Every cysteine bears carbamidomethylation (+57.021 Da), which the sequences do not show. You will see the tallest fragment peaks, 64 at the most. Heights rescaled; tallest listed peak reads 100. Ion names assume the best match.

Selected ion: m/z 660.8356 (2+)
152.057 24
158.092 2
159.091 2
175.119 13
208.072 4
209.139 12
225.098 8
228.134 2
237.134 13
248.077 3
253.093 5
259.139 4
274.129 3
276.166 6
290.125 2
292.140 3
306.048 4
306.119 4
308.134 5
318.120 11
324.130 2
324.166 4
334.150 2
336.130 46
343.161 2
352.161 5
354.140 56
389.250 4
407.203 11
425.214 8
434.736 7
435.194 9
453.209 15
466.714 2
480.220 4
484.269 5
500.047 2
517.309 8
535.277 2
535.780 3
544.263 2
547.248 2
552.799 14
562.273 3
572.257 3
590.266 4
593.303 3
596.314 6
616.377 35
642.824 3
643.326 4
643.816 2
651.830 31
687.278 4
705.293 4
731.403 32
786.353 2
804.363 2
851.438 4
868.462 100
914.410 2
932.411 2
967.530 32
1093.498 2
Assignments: {"y1-NH3": 158.092, "y1": 175.119, "internal-HV-CO": 209.139, "internal-SH": 225.098, "internal-VQ": 228.134, "internal-HV": 237.134, "internal-HD": 253.093, "y2-NH3": 259.139, "y2": 276.166, "internal-SHV": 324.166, "b3-H2O": 336.130, "internal-DVQ": 343.161, "internal-VHD": 352.161, "b3": 354.140, "y3": 389.250, "a4": 425.214, "y7²⁺": 434.736, "b4-H2O": 435.194, "b4": 453.209, "b8²⁺": 466.714, "internal-HDVQ": 480.220, "y8²⁺": 484.269, "y4": 517.309, "y9²⁺": 552.799, "a5": 562.273, "b5-H2O": 572.257, "b5": 590.266, "y10²⁺": 596.314, "y5": 616.377, "parent-H2O²⁺": 651.830, "b6-H2O": 687.278, "b6": 705.293, "y6": 731.403, "b7-H2O": 786.353, "b7": 804.363, "y7-NH3": 851.438, "y7": 868.462, "b8-H2O": 914.410, "y8": 967.530}
Match: ESHVHDVQITR
Estimated confidence: very strong
Chemical formula: C55H89N19O19 | Error: -1.2 ppm | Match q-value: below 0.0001 | Protein match: Inosine-5'-monophosphate dehydrogenase (guaB, Q5LRT5) | Location: 464-474 | Taxon: Ruegeria pomeroyi | Residues whose order the peaks leave open: none

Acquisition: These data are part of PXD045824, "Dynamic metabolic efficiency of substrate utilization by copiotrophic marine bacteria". Species listed for the study: Alteromonas macleodii and Ruegeria pomeroyi DSS-3. The sample: strain: DSS-3; material: cells; medium: glucose + acetate. Enzyme used for proteolysis: trypsin. Mass spectrometer used: Orbitrap Fusion.